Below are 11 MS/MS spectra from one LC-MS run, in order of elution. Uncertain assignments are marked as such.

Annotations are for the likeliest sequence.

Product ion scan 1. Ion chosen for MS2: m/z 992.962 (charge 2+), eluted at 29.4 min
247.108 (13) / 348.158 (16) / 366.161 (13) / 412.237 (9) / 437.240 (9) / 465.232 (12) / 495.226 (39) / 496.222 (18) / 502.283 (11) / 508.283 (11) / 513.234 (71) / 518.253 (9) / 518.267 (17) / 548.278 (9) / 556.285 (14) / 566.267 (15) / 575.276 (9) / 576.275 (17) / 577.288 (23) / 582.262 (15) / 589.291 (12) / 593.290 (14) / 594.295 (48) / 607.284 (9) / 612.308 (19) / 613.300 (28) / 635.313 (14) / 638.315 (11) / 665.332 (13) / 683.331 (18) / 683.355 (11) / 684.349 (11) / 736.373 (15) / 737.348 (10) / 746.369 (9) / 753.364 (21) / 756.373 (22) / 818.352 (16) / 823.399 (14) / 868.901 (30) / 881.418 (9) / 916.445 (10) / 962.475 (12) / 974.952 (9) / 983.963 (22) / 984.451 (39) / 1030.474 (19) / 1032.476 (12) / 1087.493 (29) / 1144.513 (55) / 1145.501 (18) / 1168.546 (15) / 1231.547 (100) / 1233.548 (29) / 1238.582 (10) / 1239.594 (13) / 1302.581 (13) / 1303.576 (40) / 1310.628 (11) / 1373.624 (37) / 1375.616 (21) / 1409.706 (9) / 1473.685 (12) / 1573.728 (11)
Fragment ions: 412.237 [y3 +HQK], 556.285 [y5 +GS], 1030.474 [y10], 1087.493 [y11 +G], 1144.513 [y12 +G], 1231.547 [y13 +S], 1302.581 [y14 +A], 1373.624 [y15 +A], 1573.728 [y17 +TV], 868.901 [y18++ +Y], 513.234 [b4], 612.308 [b5 +V], 683.331 [b6 +A], 1168.546 [b13], 753.364 [y7-CH4SO], 1238.582 [y14-CH4SO], 495.226 [b4-H2O], 594.295 [b5-H2O], 665.332 [b6-H2O], 736.373 [b7-H2O], 823.399 [b8-H2O], 983.963 [precursor-H2O++], 984.451 [precursor-NH3++], 465.232 [int. TYTV], 1239.594 [y14-CH4SO isotope]
Match: FTYTVAASGGGGVNM[+15.9949]GSHQK - 99%
Peptide ends: one end was not made by the enzyme | Stretches of unproven order: F1-T2, G11-V13, N14-M15, G16-S17, H18-K20

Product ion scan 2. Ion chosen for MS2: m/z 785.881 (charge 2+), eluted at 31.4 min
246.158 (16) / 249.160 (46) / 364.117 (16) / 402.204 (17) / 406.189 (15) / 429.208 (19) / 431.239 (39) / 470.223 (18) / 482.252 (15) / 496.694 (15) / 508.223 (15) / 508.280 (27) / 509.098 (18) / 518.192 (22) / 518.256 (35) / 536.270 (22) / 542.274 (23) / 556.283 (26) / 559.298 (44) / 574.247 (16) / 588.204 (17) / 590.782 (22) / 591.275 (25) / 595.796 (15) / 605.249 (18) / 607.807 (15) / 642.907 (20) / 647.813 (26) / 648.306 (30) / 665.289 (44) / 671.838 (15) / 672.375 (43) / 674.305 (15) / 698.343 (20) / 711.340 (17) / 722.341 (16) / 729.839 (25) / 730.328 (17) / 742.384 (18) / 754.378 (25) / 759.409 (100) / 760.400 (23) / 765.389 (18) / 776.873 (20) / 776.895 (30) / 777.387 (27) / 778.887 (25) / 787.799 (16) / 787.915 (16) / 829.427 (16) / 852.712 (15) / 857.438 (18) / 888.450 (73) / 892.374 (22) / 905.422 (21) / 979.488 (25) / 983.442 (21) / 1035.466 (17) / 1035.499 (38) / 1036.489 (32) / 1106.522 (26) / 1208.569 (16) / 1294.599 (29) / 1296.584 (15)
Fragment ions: 246.158 [y2 +AR], 431.239 [y5 +GGA], 559.298 [y6 +Q], 672.375 [y7 +I], 759.409 [y8 +S], 888.450 [y9 +E], 1035.499 [y10 +M[+15.9949]], 518.256 [y10++], 1106.522 [y11 +A], 1294.599 [y13 +ST], 647.813 [y13++], 536.270 [b5], 542.274 [y6-NH3], 742.384 [y8-NH3], 665.289 [b6-H2O], 249.160 [a2], 508.280 [a5], 776.873 [precursor-H2O++], 364.117 [int. M[+15.9949]ES]
Match: LYSTAM[+15.9949]ESIQGGAAR - 99%
Peptide ends: one end was not made by the enzyme | Stretches of unproven order: L1-Y2, S3-T4, G11-A13, A14-R15

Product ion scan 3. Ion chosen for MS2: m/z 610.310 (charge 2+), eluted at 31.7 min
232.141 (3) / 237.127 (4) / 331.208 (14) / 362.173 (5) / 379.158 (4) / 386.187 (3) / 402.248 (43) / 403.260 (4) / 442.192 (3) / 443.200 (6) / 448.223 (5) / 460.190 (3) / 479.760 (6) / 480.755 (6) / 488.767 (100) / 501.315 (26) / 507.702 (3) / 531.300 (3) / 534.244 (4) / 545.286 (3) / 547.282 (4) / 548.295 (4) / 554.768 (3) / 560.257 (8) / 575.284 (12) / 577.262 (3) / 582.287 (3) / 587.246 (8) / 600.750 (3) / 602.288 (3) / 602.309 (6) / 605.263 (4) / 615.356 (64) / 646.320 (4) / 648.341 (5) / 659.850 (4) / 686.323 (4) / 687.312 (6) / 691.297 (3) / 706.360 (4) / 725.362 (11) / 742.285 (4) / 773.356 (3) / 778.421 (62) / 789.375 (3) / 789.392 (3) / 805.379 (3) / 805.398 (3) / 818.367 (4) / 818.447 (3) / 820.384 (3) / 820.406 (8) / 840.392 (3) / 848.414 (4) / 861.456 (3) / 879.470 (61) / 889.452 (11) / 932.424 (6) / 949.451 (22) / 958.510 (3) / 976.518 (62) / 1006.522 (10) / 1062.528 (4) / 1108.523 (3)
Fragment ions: 232.141 [y2 +GR], 331.208 [y3 +V], 402.248 [y4 +A], 501.315 [y5 +V], 615.356 [y6 +N], 778.421 [y7 +Y], 879.470 [y8 +T], 976.518 [y9 +P], 488.767 [y9++], 442.192 [b5], 605.263 [b6 +Y], 818.367 [b8 +NV], 861.456 [y8-H2O], 958.510 [y9-H2O], 479.760 [y9-H2O++], 587.246 [b6-H2O], 577.262 [a6], 362.173 [int. PTY], 575.284 [int. PTYNV], 646.320 [int. PTYNVA]
Match: GGEPTYNVAVGR - 99%
Peptide ends: one end was not made by the enzyme | Stretches of unproven order: G1-E3, G11-R12

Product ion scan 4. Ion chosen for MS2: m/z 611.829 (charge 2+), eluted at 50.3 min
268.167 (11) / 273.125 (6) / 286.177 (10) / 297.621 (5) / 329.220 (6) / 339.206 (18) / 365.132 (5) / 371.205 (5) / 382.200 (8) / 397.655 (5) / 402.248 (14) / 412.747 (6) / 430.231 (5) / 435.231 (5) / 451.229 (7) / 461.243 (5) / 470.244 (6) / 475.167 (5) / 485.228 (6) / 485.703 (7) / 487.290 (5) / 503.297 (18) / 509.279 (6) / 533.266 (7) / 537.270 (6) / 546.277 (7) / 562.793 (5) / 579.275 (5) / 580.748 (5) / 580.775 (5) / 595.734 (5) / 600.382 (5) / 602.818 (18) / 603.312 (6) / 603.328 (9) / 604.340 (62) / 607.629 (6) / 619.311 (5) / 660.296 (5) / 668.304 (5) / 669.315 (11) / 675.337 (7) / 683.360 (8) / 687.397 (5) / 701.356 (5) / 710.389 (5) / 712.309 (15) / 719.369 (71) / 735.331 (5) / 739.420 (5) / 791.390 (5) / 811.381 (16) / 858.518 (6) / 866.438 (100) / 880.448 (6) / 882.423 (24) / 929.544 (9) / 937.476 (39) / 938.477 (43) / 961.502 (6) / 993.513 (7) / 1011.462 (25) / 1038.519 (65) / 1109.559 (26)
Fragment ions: 402.248 [y4], 503.297 [y5 +T], 604.340 [y6 +T], 719.369 [y7 +D], 866.438 [y8 +F], 937.476 [y9 +A], 1038.519 [y10 +T], 1109.559 [y11 +A], 286.177 [b3 +LAT], 619.311 [b6 +AFD], 701.356 [y7-H2O], 546.277 [y11-H2O++], 268.167 [b3-H2O], 339.206 [b4-H2O], 602.818 [precursor-H2O++], 603.312 [precursor-NH3++], 938.477 [y9 isotope]
Match: LATAFDTTLGGR - 99%
Peptide ends: one end was not made by the enzyme | Stretches of unproven order: L9-R12

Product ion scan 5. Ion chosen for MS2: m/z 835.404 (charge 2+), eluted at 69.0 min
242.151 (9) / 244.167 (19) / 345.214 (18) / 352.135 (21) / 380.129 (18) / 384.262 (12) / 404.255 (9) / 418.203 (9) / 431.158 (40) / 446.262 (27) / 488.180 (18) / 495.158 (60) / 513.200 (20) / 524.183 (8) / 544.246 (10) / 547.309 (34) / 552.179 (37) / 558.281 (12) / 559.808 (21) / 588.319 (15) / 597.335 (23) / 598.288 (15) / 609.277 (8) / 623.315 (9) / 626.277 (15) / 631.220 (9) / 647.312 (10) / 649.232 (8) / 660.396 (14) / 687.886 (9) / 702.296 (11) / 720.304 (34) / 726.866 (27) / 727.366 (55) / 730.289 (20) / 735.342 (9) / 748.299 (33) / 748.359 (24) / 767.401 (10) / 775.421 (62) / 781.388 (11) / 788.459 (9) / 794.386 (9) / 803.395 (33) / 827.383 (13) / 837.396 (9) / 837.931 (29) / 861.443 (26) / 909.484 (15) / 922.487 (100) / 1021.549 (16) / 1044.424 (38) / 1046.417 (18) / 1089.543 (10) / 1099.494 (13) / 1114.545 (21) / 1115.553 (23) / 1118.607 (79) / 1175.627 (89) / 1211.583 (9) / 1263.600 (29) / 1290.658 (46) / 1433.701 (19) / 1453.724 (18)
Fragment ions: 244.167 [y2 +PK], 345.214 [y3 +T], 446.262 [y4 +T], 547.309 [y5 +T], 660.396 [y6 +L], 775.421 [y7 +D], 922.487 [y8 +F], 1021.549 [y9 +V], 1118.607 [y10 +P], 559.808 [y10++], 1175.627 [y11 +G], 588.319 [y11++], 1290.658 [y12 +D], 1453.724 [y13 +Y], 727.366 [y13++], 380.129 [b3 +[+27.9949]-GMY], 495.158 [b4 +D], 552.179 [b5 +G], 649.232 [b6 +P], 748.299 [b7 +V], 631.220 [b6-H2O], 730.289 [b7-H2O], 352.135 [a3], 524.183 [a5], 720.304 [a7]
Match: [+27.9949]-GMYDGPVFDLTTTPK - 90%
Stretches of unproven order: G1-M2, P14-K15

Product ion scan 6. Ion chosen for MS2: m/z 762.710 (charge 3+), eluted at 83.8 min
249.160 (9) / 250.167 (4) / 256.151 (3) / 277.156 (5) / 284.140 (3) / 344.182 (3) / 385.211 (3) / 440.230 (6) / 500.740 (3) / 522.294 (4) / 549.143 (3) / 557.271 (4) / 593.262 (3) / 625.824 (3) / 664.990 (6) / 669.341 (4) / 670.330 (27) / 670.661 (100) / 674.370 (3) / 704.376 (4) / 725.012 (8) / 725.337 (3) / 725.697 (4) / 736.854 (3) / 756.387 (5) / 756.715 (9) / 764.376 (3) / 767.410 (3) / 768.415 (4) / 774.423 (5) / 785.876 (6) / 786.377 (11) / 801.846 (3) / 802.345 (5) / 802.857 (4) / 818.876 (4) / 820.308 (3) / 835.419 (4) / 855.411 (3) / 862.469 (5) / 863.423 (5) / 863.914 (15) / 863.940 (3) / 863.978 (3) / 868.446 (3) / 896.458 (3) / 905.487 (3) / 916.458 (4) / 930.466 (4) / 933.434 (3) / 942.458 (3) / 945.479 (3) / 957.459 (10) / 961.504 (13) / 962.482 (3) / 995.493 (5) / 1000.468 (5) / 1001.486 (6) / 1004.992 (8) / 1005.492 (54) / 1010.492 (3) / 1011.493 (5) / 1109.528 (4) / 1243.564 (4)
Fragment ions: 522.294 [y4], 1000.468 [y8], 500.740 [y8++], 1243.564 [y10 +EN], 785.876 [y13++ +VEV], 835.419 [y14++ +V], 863.914 [y15++ +G], 1005.492 [y17++ +PW], 670.661 [y17+++], 725.012 [y18+++ +Y], 277.156 [b2 +LY], 855.411 [y15-NH3++], 249.160 [a2], 756.715 [precursor-H2O+++], 385.211 [int. GVVE], 440.230 [int. PWGV], 786.377 [y13++ isotope]
Match: LYPWGVVEVENPEHN[+0.9840]DFLK - 85%
Stretches of unproven order: P3-W4, V7-V9, E10-N11, P12-N15, D16-K19

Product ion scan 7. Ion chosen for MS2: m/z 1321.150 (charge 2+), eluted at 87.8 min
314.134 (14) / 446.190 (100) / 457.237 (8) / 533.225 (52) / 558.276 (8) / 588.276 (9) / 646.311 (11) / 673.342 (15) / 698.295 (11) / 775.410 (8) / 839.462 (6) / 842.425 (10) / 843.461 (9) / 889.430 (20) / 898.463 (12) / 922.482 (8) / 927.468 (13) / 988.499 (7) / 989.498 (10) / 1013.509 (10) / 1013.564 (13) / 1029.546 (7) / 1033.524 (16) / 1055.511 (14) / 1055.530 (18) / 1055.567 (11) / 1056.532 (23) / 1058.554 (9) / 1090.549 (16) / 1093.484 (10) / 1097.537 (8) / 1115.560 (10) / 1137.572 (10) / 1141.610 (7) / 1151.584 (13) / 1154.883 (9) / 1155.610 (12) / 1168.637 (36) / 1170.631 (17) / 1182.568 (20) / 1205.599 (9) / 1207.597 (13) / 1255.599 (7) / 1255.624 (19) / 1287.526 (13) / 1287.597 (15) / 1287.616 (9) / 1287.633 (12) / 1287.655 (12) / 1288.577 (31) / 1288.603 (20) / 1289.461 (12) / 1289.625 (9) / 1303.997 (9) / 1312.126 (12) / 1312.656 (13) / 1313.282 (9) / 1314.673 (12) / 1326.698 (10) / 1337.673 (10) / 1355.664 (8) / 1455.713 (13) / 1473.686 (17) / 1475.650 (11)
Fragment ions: 446.190 [y4], 533.225 [y5 +S], 646.311 [y6 +L], 889.430 [y8 +DK], 988.499 [y9 +V], 1287.616 [y12 +PSD], 1473.686 [y13 +W], 558.276 [b5], 927.468 [b8 +QQL], 1055.530 [b9 +Q], 1168.637 [b10 +L], 1033.524 [y18-H2O++], 1151.584 [b10-NH3], 1337.673 [b11-NH3], 989.498 [b17-H2O++], 1312.126 [precursor-H2O++], 1312.656 [precursor-NH3++], 314.134 [int. PTD], 1056.532 [b9 isotope]
Match: VELSEQQLQLWPSDVDKLSPTDN - 90%
Peptide ends: one end was not made by the enzyme | Stretches of unproven order: V1-E5, Q6-L8, P12-D14, D16-K17, P20-N23

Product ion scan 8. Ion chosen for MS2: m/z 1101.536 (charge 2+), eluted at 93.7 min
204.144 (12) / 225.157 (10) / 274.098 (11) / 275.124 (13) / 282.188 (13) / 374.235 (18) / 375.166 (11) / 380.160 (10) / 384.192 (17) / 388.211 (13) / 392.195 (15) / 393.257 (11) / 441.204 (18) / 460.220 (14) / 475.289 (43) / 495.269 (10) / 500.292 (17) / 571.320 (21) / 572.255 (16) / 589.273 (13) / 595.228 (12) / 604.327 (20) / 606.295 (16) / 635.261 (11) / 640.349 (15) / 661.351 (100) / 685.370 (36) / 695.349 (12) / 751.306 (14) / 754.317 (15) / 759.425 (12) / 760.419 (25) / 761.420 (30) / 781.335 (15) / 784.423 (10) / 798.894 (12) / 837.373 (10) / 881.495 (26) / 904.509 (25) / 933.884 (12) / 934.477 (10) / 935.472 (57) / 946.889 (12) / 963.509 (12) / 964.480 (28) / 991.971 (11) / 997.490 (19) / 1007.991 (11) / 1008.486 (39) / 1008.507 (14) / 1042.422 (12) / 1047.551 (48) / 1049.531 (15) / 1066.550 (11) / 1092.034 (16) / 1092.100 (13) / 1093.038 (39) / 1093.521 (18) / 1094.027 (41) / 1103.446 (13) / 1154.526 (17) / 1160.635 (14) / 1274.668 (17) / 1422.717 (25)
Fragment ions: 374.235 [y4], 475.289 [y5 +T], 604.327 [y6 +E], 661.351 [y7 +G], 760.419 [y8 +V], 934.477 [y9 +C[+71.0371]], 1047.551 [y10 +L], 1160.635 [y11 +I], 1422.717 [y13 +FN[+0.9840]], 798.894 [y14++ +C[+71.0371]], 1008.486 [y18++], 606.295 [b6], 1042.422 [b9 +C[+71.0371]FN[+0.9840]], 384.192 [b4-H2O], 441.204 [b5-H2O], 589.273 [b6-NH3], 1093.038 [precursor-NH3++], 500.292 [int. ILC[+71.0371]V]
Match: SVSQGFC[+71.0371]FN[+0.9840]ILC[+71.0371]VGETGLGK - 75%; alternatively SVSQGFC[+71.0371]FNILC[+71.0371]VGETGLGK via the M+1 peak - 20%

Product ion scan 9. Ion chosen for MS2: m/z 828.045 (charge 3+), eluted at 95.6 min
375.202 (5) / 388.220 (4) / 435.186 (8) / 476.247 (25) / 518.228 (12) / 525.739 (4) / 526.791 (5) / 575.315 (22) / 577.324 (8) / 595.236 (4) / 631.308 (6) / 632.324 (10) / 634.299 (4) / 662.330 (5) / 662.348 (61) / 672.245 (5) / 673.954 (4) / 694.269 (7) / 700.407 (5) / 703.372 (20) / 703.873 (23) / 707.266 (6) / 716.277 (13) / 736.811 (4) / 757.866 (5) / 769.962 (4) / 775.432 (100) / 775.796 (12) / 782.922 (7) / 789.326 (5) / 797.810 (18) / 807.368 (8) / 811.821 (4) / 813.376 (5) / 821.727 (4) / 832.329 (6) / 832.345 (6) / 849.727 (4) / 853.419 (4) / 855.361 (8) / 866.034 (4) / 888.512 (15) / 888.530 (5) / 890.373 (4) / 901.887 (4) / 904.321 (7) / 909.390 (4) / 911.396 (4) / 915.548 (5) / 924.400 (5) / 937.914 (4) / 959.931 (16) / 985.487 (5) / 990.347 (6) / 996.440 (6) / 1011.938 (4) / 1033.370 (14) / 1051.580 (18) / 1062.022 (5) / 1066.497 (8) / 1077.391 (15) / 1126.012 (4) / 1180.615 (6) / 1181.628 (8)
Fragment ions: 375.202 [y3 +AER], 476.247 [y4 +T], 575.315 [y5 +V], 662.348 [y6 +S], 775.432 [y7 +I], 388.220 [y7++], 888.512 [y8 +I], 1051.580 [y9 +Y], 1180.615 [y10 +E], 703.372 [y13++ +PGA], 1077.391 [b9], 435.186 [b4-H2O], 518.228 [int. PGAEY], 631.308 [int. PGAEYI], 703.873 [y13++ isotope], 1181.628 [y10 isotope]
Match: TSYTLTDLEPGAEYIISVTAER with an iron(III) ion in place of three protons (+52.911 Da); the site is not settled - 40%

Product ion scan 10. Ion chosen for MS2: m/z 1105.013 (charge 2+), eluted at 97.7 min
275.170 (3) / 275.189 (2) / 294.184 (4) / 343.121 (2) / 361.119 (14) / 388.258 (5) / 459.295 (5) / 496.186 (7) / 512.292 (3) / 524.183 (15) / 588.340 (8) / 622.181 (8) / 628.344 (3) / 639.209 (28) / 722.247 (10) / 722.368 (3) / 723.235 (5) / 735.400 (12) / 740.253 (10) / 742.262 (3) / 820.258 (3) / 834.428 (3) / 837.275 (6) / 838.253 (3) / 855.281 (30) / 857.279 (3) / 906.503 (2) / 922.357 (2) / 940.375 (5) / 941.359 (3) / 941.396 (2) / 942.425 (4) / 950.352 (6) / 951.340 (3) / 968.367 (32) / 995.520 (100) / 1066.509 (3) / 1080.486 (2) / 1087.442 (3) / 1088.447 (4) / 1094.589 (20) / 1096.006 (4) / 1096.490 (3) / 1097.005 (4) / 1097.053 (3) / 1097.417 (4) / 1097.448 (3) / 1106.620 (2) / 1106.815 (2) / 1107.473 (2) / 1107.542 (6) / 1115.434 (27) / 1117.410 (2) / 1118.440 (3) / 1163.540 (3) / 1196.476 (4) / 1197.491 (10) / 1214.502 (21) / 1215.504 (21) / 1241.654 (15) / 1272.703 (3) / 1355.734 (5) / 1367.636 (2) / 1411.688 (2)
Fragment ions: 275.170 [y2 +QK], 388.258 [y3 +I], 459.295 [y4 +A], 588.340 [y5 +E], 735.400 [y6 +F], 995.520 [y8 +PY], 1094.589 [y9 +V], 1241.654 [y10 +F], 361.119 [b3 +[+27.9949]-MSN], 524.183 [b4 +Y], 639.209 [b5 +D], 740.253 [b6 +T], 855.281 [b7 +D], 968.367 [b8 +L], 1115.434 [b9 +F], 1214.502 [b10 +V], 834.428 [y14-H2O++], 622.181 [b5-NH3], 722.247 [b6-H2O], 723.235 [b6-NH3], 837.275 [b7-H2O], 838.253 [b7-NH3], 950.352 [b8-H2O], 951.340 [b8-NH3], 1097.417 [b9-H2O], 1196.476 [b10-H2O], 1197.491 [b10-NH3], 496.186 [a4], 940.375 [a8], 1087.442 [a9], 1096.006 [precursor-H2O++], 1096.490 [precursor-NH3++], 1215.504 [b10 isotope]
Match: [+27.9949]-MSNYDTDLFVPYFEAIQK - 75%; alternatively MS[+27.9949]NYDTDLFVPYFEAIQK - 5%
Too few site-determining ions to place the modification firmly.

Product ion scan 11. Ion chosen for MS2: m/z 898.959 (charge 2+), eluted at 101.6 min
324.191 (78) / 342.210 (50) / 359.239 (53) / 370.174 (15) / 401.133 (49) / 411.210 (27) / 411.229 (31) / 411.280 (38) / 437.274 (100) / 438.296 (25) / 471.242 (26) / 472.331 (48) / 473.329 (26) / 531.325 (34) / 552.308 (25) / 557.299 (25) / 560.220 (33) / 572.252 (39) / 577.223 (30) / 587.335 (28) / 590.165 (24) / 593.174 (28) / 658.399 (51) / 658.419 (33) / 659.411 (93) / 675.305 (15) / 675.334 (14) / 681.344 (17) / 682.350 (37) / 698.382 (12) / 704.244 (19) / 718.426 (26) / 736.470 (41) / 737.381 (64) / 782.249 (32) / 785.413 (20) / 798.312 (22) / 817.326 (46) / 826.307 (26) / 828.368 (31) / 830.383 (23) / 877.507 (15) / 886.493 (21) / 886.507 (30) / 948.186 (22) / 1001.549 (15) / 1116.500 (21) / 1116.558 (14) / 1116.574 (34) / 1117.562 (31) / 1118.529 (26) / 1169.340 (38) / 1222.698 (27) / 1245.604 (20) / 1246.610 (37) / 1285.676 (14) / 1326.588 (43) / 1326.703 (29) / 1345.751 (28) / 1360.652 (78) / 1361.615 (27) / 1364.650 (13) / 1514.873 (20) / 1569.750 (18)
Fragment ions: 359.239 [y3 +ALR], 472.331 [y4 +I], 658.399 [y5 +W], 886.507 [y7 +DL], 1001.549 [y8 +D], 1116.574 [y9 +D], 1245.604 [y10 +E], 1360.652 [y11 +D], 324.191 [b3 +[-18.0106]-EVL], 437.274 [b4 +L], 552.308 [b5 +D], 681.344 [b6 +E], 342.210 [y3-NH3], 1569.750 [y13-NH3], 471.242 [int. LLDE]
Match: [-18.0106]-EVLLDEDDDLWIALR - 75%

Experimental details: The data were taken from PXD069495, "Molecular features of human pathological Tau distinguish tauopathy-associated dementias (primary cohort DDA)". Sample organism: Homo sapiens. Sample conditions: material: cerebral cortex; clinical group: chronic traumatic encephalopathy; extract: sarkosyl-insoluble fraction. Cleavage enzyme: trypsin. The mass spectrometer used for acquisition was timsTOF Pro.